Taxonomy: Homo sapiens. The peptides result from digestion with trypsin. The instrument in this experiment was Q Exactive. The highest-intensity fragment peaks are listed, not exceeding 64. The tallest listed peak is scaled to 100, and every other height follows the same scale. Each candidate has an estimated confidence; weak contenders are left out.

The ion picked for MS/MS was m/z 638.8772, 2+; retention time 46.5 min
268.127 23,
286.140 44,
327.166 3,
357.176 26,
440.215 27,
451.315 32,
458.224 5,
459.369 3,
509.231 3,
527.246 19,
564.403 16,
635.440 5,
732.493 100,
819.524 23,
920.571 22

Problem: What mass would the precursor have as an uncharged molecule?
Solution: (m/z − 1.00728) × 2 = 1275.740 Da.

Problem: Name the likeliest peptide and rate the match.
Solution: (+42.01)-ATAATSPALK(+304.21)
Confidence: firm, 99%

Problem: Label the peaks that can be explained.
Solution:
451.32 y1
564.40 y2
635.44 y3
732.49 y4
819.52 y5
920.57 y6
286.14 b3
357.18 b4
458.22 b5
268.13 b3-18
440.22 b5-18
527.25 b6-18

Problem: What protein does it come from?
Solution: Conserved oligomeric Golgi complex subunit 1 (COG1, Q8WTW3), residues 2 to 11.